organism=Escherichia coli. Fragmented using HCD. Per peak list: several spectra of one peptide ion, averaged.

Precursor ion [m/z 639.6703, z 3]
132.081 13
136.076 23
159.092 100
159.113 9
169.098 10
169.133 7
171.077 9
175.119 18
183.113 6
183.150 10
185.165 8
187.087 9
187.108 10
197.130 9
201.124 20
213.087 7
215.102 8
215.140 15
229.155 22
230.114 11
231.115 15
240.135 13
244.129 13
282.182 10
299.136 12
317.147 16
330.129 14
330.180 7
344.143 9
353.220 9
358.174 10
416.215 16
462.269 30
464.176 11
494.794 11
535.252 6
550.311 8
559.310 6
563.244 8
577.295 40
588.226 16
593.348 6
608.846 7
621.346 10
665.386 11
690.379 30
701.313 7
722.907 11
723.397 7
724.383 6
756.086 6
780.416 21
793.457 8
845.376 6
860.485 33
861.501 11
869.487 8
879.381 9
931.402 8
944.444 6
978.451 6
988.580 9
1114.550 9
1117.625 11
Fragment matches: y1 (175.12) | y4 (462.27) | y5 (577.30) | y6 (690.38) | y8 (860.49) | y9 (988.58) | y9++ (494.79) | y10 (1117.63) | y10++ (559.31) | y11++ (608.85) | y12++ (665.39) | y13++ (722.91) | y14++ (780.42) | b3 (358.17) | b5 (588.23) | b6 (701.31) | b10 (1114.55) | y10-H2O++ (550.31) | a2 (231.12) | a3 (330.18) | int VDD (330.13) | int DDL (344.14) | y13++ isotope (723.40) | y8 isotope (861.50)
Top hit: Q[Gln->pyro-Glu]FVDDLVEKGLLDSVTR
Est. probability: 0.99
Mods: cyclisation to pyroglutamate on Q1; Calculated monoisotopic mass: 1915.9891 Da; Intensity explained: 41%; Bond coverage: 12 of 16; Species: Escherichia coli